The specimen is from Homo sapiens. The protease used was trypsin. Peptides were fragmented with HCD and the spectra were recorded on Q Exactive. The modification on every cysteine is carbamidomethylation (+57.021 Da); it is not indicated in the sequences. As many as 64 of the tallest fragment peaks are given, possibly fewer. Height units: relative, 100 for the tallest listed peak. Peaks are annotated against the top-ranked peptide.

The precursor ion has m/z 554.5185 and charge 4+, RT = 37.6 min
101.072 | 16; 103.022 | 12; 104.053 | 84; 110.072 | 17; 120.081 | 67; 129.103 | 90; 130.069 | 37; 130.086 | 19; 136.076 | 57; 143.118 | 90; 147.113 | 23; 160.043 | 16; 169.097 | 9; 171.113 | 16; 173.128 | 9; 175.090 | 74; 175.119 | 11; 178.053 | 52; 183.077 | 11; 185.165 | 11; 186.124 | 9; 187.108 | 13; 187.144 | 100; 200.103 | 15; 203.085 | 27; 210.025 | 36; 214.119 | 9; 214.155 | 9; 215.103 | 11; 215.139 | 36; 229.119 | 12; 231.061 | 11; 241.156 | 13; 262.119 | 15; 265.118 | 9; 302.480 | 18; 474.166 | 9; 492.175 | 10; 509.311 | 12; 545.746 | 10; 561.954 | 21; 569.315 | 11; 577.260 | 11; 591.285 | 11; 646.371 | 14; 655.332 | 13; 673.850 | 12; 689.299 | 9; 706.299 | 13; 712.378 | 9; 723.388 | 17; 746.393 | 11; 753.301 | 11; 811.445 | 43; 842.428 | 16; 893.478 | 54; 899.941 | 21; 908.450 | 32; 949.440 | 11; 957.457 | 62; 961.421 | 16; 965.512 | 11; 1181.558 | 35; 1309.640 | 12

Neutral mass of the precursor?
Subtract 1.00728 from the m/z and multiply the result by 4: 2214.045 Da.

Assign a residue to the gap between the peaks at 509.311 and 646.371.
The interval measures 137.060 and matches histidine (H), residue mass 137.059.

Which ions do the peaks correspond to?
147.113: y1; 509.311: y4; 646.371: y5; 1181.558: y9; 591.285: y9++; 655.332: y10++; 842.428: y13++; 561.954: y13+++; 899.941: y14++; 957.457: y15++; 203.085: b2; 129.103: y1-H2O; 130.086: y1-NH3; 175.090: a2; 492.175: internal DDFN; 104.053: imm. M; 110.072: imm. H; 120.081: imm. F; 136.076: imm. Y

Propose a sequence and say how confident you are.
1) MAVDDFNLKYENEHSFKK [0.99]

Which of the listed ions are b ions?
b2.

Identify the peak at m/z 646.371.
Ion: y5. m/z: 646.371. Corresponds to the last 5 residues (HSFKK), charge 1+.

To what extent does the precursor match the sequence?
Calculation gives m/z 554.5177, hence an error of +1.5 ppm.